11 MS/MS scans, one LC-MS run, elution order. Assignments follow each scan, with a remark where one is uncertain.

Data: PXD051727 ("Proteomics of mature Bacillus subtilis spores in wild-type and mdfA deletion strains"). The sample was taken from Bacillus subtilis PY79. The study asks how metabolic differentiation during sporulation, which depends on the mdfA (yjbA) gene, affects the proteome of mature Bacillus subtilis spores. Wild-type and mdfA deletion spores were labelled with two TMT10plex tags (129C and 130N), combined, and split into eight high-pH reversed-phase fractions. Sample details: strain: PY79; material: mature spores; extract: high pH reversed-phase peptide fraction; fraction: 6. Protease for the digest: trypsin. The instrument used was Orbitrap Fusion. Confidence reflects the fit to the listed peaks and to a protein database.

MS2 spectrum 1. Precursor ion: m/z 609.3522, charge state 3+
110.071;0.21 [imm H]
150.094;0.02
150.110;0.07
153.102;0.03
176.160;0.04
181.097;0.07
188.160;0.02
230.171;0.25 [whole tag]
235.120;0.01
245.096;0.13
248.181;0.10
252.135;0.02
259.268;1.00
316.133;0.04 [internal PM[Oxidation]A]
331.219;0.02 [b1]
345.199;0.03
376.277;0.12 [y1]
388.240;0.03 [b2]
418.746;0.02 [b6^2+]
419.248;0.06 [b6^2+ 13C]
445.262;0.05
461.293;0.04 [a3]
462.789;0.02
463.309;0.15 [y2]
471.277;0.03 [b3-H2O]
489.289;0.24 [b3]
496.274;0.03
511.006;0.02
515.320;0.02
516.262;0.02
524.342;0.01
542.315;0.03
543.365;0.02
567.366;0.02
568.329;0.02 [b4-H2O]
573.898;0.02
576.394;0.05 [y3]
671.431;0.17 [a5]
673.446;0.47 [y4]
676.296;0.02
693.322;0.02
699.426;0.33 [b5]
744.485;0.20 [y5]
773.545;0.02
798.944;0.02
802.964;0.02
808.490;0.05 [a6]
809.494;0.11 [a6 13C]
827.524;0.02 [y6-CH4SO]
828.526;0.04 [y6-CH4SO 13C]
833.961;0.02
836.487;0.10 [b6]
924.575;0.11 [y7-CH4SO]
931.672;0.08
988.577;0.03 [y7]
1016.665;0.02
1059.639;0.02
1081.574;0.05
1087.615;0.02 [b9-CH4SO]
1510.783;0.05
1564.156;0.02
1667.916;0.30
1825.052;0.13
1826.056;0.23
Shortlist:
  [TMT6plex]-TGTPIHPM[Oxidation]APLSK[TMT6plex] as its M+2 isotope - 98%
PTMs: a TMT 6/10/11-plex tag on the N-terminus, oxidation on M8 and a TMT 6/10/11-plex tag on K13
Calculated monoisotopic mass: 1823.0381 Da
Backbone bonds with an ion: 10 of 12
Species: Bacillus subtilis
Neutral mass: 1825.035 Da (M+2 peak)

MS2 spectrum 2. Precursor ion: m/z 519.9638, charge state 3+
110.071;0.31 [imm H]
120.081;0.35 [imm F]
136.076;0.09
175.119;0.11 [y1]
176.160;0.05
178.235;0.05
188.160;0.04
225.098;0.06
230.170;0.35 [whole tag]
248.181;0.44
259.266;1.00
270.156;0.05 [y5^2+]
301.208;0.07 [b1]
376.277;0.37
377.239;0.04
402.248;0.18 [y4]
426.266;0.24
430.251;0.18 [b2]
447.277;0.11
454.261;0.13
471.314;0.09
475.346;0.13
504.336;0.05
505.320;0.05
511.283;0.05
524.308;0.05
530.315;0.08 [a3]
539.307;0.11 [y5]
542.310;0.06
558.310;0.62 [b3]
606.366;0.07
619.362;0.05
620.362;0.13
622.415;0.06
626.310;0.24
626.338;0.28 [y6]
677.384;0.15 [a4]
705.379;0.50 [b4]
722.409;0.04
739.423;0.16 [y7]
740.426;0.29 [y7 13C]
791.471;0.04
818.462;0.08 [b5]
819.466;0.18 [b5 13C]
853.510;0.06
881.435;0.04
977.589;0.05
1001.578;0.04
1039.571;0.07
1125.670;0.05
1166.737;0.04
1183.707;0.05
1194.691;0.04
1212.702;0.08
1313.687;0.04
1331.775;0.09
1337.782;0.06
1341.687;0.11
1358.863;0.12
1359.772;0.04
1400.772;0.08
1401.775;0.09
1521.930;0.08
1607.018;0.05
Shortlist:
  [TMT6plex]-AEQFIISHGGLR as its M+1 isotope - 99%
PTMs: a TMT 6/10/11-plex tag on the N-terminus
Calculated monoisotopic mass: 1555.8674 Da
Backbone bonds with an ion: 9 of 11
Species: Bacillus subtilis
Neutral mass: 1556.870 Da (M+1 peak)

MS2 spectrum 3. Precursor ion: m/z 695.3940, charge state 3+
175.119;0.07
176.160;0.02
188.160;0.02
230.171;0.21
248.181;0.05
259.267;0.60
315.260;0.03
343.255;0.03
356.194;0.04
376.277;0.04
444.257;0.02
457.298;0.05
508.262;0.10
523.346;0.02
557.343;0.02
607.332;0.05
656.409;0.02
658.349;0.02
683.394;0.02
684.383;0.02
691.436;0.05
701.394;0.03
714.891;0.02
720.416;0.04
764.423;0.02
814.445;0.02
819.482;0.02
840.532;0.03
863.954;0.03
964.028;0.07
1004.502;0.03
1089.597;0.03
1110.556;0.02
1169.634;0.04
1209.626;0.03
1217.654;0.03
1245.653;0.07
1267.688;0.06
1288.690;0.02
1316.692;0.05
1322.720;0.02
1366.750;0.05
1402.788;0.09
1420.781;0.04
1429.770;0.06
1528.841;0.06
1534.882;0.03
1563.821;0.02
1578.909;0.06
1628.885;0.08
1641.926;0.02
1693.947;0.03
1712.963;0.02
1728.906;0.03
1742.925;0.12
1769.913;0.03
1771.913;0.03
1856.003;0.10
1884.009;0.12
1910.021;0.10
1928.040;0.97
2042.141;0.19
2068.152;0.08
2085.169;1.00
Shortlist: no reliable match
Neutral mass: 2083.160 Da

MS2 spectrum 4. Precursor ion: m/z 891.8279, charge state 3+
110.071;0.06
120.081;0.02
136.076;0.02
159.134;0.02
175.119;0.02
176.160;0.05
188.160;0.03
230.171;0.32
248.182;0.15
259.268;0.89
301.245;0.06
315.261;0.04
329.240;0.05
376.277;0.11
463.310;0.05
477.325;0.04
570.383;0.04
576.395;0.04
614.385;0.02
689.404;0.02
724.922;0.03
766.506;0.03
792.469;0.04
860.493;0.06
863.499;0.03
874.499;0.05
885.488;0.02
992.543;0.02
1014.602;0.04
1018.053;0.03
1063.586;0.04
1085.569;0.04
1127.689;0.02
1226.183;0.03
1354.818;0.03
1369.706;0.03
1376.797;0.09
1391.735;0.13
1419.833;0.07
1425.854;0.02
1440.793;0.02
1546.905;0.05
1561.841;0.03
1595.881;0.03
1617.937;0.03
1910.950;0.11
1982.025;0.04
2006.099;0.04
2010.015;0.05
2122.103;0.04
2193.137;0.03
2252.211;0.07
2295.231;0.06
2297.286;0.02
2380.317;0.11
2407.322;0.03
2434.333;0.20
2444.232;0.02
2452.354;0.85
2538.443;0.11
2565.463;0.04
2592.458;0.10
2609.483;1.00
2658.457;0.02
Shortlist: no confident match
Neutral mass: 2672.462 Da

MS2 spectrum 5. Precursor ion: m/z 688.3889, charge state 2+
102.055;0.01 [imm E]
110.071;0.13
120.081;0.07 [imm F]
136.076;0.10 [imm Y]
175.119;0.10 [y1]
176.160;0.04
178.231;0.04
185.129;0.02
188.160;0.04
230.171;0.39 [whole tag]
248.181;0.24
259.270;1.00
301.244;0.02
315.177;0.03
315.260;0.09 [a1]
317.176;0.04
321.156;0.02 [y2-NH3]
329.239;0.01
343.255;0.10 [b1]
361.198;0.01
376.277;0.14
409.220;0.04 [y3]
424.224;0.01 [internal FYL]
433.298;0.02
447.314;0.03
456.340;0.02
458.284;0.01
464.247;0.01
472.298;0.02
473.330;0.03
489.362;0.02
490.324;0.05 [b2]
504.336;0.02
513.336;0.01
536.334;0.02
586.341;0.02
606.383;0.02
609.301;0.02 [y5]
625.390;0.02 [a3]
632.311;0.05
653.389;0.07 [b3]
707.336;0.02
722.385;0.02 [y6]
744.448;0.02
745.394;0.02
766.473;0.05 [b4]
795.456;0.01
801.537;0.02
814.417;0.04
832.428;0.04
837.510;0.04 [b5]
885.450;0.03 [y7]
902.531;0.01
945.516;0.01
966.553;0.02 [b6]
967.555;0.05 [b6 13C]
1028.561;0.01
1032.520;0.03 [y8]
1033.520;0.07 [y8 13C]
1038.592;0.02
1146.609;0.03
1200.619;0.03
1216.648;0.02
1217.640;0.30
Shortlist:
  [TMT6plex]-LFYLAEAYR as its M+1 isotope - 99%
PTMs: a TMT 6/10/11-plex tag on the N-terminus
Calculated monoisotopic mass: 1373.7546 Da
Backbone bonds with an ion: 7 of 8
Species: Bacillus subtilis
Neutral mass: 1374.763 Da (M+1 peak)

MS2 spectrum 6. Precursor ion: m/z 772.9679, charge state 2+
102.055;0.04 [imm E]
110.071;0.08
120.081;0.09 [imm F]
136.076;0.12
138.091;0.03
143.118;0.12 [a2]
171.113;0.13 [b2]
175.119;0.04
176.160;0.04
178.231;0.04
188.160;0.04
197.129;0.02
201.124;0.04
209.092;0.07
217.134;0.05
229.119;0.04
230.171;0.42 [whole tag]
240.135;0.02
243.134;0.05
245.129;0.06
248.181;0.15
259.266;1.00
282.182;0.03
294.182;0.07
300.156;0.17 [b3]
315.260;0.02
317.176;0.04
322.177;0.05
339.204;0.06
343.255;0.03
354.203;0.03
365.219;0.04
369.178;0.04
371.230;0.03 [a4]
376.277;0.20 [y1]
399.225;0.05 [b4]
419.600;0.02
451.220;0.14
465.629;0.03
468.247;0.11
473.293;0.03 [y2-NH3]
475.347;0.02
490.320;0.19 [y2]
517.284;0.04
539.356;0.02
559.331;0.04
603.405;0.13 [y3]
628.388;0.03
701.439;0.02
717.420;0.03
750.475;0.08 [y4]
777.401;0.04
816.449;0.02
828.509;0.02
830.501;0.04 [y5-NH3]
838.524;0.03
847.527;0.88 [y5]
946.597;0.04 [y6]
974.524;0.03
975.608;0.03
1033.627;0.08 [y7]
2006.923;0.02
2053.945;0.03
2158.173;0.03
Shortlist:
  GLEVLSVPFLNK[TMT6plex] - 99%
PTMs: a TMT 6/10/11-plex tag on K12
Calculated monoisotopic mass: 1543.9177 Da
Precursor mass error: +2.3 ppm
Backbone bonds with an ion: 10 of 11
Species: Bacillus subtilis
Neutral mass: 1543.921 Da

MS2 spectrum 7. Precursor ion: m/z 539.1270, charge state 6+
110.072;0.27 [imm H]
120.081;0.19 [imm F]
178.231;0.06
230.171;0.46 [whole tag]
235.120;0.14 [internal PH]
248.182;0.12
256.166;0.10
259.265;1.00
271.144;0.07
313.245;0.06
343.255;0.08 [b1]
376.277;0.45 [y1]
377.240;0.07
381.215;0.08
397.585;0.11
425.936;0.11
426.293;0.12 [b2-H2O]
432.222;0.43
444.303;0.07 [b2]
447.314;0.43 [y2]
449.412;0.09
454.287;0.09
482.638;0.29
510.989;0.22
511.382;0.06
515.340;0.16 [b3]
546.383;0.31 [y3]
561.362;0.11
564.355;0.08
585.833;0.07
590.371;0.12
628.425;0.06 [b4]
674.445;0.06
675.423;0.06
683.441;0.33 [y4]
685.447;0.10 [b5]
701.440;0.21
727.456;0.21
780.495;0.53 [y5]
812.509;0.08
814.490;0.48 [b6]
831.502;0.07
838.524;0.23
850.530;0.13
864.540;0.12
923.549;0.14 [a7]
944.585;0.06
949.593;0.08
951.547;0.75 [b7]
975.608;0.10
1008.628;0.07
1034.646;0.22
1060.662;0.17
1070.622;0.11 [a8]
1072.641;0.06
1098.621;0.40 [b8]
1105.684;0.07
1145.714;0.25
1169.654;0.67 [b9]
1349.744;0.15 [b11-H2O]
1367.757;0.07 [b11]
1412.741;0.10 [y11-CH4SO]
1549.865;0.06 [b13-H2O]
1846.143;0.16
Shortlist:
  [TMT6plex]-LTALGEHFAPTLSALTGDEM[Oxidation]FPHVAK[TMT6plex] as its M+2 isotope - 99%
PTMs: a TMT 6/10/11-plex tag on the N-terminus, oxidation on M20 and a TMT 6/10/11-plex tag on K26
Calculated monoisotopic mass: 3226.7102 Da
Backbone bonds with an ion: 15 of 25
Species: Bacillus subtilis
Neutral mass: 3228.718 Da (M+2 peak)

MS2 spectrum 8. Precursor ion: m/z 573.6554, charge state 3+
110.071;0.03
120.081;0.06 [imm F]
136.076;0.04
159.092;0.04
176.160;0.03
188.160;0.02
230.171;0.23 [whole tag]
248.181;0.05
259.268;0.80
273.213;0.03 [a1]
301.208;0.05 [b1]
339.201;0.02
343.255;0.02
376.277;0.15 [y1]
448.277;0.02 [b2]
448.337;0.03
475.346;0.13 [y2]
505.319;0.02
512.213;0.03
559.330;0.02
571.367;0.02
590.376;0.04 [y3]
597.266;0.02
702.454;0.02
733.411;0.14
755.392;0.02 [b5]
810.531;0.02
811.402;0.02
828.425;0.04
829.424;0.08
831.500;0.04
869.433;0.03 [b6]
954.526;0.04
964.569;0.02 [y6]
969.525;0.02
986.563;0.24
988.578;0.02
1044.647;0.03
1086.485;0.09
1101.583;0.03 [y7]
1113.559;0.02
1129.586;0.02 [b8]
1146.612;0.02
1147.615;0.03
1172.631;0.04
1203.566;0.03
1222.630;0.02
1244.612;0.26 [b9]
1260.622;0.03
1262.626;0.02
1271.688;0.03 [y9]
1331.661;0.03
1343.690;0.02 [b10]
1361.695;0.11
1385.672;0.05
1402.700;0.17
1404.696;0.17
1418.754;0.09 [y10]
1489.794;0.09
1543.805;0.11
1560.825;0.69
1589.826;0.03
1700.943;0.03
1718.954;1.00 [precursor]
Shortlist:
  [TMT6plex]-AFGIDNLFDVK[TMT6plex] plus a sodium ion in place of a proton (+21.982 Da), site not determined - 90%
Species: Bacillus subtilis
Neutral mass: 1717.944 Da

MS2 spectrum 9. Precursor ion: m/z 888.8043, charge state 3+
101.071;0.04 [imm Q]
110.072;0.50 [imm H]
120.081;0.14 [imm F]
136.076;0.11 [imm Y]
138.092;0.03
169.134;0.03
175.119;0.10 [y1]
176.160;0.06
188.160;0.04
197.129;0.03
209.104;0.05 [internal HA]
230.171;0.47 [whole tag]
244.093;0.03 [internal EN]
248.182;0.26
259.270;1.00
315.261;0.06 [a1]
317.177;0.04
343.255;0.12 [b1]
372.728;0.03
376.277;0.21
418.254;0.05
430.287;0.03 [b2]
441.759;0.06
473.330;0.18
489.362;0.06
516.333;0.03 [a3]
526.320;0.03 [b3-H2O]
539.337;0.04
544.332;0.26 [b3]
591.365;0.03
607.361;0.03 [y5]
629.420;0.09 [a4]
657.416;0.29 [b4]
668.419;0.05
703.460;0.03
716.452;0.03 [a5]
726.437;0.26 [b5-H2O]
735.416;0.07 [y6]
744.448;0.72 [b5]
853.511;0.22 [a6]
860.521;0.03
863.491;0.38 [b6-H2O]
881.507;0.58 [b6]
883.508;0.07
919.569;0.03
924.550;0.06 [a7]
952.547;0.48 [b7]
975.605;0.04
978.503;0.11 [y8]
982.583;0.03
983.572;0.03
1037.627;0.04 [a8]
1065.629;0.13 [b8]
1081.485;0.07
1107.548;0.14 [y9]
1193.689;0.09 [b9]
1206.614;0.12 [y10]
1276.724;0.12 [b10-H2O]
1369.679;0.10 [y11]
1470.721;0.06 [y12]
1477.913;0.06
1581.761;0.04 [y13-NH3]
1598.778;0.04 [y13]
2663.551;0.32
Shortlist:
  [TMT6plex]-LSNISHAIQTYVENEQFSVVR as its M+1 isotope - 99%
PTMs: a TMT 6/10/11-plex tag on the N-terminus
Calculated monoisotopic mass: 2662.3918 Da
Backbone bonds with an ion: 16 of 20
Species: Bacillus subtilis
Neutral mass: 2663.391 Da (M+1 peak)

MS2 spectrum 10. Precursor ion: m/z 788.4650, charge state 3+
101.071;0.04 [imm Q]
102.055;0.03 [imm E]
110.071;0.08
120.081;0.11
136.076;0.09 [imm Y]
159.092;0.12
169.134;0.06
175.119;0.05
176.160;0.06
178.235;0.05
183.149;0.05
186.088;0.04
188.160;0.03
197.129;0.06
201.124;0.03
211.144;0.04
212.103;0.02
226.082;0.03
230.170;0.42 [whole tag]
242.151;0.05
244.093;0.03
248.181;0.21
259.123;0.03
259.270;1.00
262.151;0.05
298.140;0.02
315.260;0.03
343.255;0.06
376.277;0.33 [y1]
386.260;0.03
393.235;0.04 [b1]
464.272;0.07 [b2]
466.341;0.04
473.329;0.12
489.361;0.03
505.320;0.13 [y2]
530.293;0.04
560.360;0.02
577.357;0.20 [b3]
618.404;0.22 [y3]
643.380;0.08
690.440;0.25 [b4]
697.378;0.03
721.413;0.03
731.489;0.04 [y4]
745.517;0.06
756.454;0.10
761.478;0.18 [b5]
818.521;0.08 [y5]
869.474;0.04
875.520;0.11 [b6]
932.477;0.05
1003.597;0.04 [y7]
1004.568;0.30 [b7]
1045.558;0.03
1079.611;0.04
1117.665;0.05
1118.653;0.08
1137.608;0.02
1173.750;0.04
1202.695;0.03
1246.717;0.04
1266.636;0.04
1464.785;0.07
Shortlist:
  [TMT6plex]-YALIANELQLGQSIIEK[TMT6plex] as its M+2 isotope - 98%
PTMs: a TMT 6/10/11-plex tag on the N-terminus and a TMT 6/10/11-plex tag on K17
Calculated monoisotopic mass: 2360.3721 Da
Backbone bonds with an ion: 13 of 16
Species: Bacillus subtilis
Neutral mass: 2362.373 Da (M+2 peak)

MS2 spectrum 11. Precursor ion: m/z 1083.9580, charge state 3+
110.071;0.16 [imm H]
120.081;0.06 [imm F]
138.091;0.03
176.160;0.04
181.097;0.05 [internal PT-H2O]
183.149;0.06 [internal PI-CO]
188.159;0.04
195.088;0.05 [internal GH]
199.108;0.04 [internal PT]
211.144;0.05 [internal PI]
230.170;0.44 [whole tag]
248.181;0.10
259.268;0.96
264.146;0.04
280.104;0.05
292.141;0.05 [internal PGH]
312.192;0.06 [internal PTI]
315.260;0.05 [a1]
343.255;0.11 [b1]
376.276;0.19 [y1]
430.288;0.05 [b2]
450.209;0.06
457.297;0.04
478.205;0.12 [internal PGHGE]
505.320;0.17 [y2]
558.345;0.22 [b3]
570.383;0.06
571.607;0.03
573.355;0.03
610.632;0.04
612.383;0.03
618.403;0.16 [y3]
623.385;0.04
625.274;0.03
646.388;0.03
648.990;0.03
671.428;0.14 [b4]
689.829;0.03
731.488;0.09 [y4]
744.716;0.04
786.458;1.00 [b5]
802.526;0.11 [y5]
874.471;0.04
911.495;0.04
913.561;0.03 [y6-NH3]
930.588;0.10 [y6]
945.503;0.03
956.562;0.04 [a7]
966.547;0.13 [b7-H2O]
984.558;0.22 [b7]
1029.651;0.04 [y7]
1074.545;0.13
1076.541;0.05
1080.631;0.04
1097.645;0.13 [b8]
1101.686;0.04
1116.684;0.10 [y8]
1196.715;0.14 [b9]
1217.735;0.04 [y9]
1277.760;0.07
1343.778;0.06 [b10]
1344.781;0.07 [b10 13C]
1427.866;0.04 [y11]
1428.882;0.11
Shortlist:
  [TMT6plex]-LSQLDPTIVFPGHGEPITSVQALIEK[TMT6plex] as its M+2 isotope - 99%
PTMs: a TMT 6/10/11-plex tag on the N-terminus and a TMT 6/10/11-plex tag on K26
Calculated monoisotopic mass: 3246.8270 Da
Backbone bonds with an ion: 19 of 25
Species: Bacillus subtilis
Neutral mass: 3248.852 Da (M+2 peak)